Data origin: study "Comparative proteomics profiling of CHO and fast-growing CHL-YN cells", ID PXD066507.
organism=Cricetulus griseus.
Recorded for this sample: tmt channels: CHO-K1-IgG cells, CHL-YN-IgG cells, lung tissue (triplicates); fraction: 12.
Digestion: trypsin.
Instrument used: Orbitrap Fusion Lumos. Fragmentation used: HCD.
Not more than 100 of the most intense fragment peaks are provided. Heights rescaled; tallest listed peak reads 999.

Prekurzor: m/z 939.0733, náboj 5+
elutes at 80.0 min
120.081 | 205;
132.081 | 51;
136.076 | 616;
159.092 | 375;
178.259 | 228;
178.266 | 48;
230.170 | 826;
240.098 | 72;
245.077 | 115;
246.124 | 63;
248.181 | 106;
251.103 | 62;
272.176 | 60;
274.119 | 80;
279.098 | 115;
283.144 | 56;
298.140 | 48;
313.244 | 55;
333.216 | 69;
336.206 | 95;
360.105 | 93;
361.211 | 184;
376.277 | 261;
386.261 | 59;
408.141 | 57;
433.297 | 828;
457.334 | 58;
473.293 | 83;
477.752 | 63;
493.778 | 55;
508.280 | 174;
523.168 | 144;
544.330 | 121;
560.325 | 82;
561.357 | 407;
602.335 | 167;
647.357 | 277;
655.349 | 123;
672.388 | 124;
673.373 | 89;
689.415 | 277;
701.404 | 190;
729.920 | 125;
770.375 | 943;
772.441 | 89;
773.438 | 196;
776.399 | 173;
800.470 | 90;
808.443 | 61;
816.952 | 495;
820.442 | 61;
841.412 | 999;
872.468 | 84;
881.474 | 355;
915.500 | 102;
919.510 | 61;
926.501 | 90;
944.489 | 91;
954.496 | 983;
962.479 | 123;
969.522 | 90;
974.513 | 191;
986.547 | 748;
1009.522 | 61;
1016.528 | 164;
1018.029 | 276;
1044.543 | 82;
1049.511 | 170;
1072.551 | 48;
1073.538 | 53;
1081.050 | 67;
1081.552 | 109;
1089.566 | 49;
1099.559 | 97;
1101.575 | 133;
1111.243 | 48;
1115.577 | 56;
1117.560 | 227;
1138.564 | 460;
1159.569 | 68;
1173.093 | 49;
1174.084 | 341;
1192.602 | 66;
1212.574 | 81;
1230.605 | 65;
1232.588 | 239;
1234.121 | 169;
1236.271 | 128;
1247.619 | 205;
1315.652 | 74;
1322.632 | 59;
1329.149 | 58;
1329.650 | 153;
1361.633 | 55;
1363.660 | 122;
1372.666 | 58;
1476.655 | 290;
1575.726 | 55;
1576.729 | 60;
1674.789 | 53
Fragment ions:
* 120.081 = imm. F
* 136.076 = imm. Y
* 159.092 = imm. W
* 230.170 = intact tag
* 245.077 = int. DE
* 246.124 = int. SW-CO
* 251.103 = int. YS
* 274.119 = int. SW
* 279.098 = int. YD
* 298.140 = int. PAE
* 333.216 = a1
* 360.105 = int. DED
* 361.211 = b1
* 376.277 = y1
* 408.141 = int. YDE
* 433.297 = y2
* 457.334 = int. VK[+229.1629]
* 473.293 = int. K[+229.1629]D
* 493.778 = y7²⁺
* 508.280 = b2
* 523.168 = int. YDED
* 544.330 = y3-NH3
* 560.325 = int. SK[+229.1629]D
* 561.357 = y3
* 602.335 = int. K[+229.1629]ED
* 647.357 = int. SSK[+229.1629]D
* 655.349 = b3
* 672.388 = y4-NH3
* 673.373 = int. K[+229.1629]EDA
* 689.415 = y4
* 701.404 = int. VK[+229.1629]ED
* 729.920 = y9²⁺
* 770.375 = b4
* 773.438 = y10²⁺
* 808.443 = y11-NH3²⁺
* 816.952 = y11²⁺
* 841.412 = b5
* 872.468 = y6-NH3
* 881.474 = y12²⁺
* 926.501 = a6
* 954.496 = b6
* 969.522 = y7-NH3
* 974.513 = y13²⁺
* 986.547 = y7
* 1009.522 = y14-NH3²⁺
* 1016.528 = b13²⁺
* 1018.029 = y14²⁺
* 1081.050 = b14²⁺
* 1081.552 = b14²⁺ 13C
* 1089.566 = a7
* 1099.559 = y15²⁺
* 1101.575 = y8
* 1117.560 = b7
* 1138.564 = b15²⁺
* 1173.093 = y16²⁺
* 1174.084 = b16²⁺
* 1232.588 = b8
* 1247.619 = b17²⁺
* 1329.149 = b18²⁺
* 1329.650 = b18²⁺ 13C
* 1361.633 = b9
* 1363.660 = b19-H2O²⁺
* 1372.666 = b19²⁺
* 1476.655 = b10
* 1575.726 = b11
* 1576.729 = b11 13C
* 1674.789 = b12
Candidate: [+229.1629]-MFFDALYDEDVVK[+229.1629]EDAFYSWESSK[+229.1629]DPAEQQGK[+229.1629]
Assignment confidence: very high
Mods: a TMT 6/10/11-plex tag on the N-terminus, a TMT 6/10/11-plex tag on K13, a TMT 6/10/11-plex tag on K24 and a TMT 6/10/11-plex tag on K32
Error: +1.4 ppm
Matched intensity: 84%
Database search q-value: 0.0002
Taxon: Cricetulus griseus
Precursor neutral mass: 4690.330 Da
Stretches of unproven order: P26-E28